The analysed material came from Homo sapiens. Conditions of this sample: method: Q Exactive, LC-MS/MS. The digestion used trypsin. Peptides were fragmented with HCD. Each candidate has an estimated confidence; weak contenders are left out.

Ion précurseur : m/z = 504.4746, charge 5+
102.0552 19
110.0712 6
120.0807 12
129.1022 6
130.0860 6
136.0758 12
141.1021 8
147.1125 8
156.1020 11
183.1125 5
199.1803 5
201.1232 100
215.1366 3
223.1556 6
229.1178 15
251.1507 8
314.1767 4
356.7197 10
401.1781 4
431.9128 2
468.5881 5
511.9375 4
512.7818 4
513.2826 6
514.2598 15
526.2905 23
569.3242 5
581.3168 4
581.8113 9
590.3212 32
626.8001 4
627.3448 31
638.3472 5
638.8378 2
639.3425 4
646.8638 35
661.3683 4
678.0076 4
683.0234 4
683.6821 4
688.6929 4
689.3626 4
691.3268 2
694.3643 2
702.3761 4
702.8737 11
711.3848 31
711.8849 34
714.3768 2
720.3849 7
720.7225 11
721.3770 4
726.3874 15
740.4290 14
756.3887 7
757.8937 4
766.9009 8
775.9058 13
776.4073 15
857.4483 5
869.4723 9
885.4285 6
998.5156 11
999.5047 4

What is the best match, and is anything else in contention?
DIILREDLEELQARYPNRFK - confident, 99%

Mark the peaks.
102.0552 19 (imm. E)
110.0712 6 (?)
120.0807 12 (imm. F)
129.1022 6 (y1-H2O)
130.0860 6 (y1-NH3)
136.0758 12 (imm. Y)
141.1021 8 (?)
147.1125 8 (y1)
156.1020 11 (?)
183.1125 5 (?)
199.1803 5 (?)
201.1232 100 (a2)
215.1366 3 (?)
223.1556 6 (?)
229.1178 15 (b2)
251.1507 8 (?)
314.1767 4 (?)
356.7197 10 (?)
401.1781 4 (int RED)
431.9128 2 (?)
468.5881 5 (?)
511.9375 4 (?)
512.7818 4 (?)
513.2826 6 (?)
514.2598 15 (int LRED)
526.2905 23 (y8²⁺)
569.3242 5 (?)
581.3168 4 (?)
581.8113 9 (y9-NH3²⁺)
590.3212 32 (y9²⁺)
626.8001 4 (?)
627.3448 31 (?)
638.3472 5 (y10-NH3²⁺)
638.8378 2 (?)
639.3425 4 (?)
646.8638 35 (y10²⁺)
661.3683 4 (?)
678.0076 4 (?)
683.0234 4 (?)
683.6821 4 (?)
688.6929 4 (y16³⁺)
689.3626 4 (?)
691.3268 2 (?)
694.3643 2 (?)
702.3761 4 (y11-H2O²⁺)
702.8737 11 (y11-NH3²⁺)
711.3848 31 (y11²⁺)
711.8849 34 (y11²⁺+i)
714.3768 2 (?)
720.3849 7 (?)
720.7225 11 (?)
721.3770 4 (?)
726.3874 15 (y17³⁺)
740.4290 14 (b6)
756.3887 7 (?)
757.8937 4 (?)
766.9009 8 (y12-H2O²⁺)
775.9058 13 (y12²⁺)
776.4073 15 (y12²⁺+i)
857.4483 5 (?)
869.4723 9 (?)
885.4285 6 (?)
998.5156 11 (?)
999.5047 4 (?)

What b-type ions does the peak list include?
b2 and b6.

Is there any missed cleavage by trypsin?
No cut occurred after R5, R14 and R18, so the count is 3.

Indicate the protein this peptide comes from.
NADH-cytochrome b5 reductase 1 (CYB5R1, Q9UHQ9), residues 219 to 238.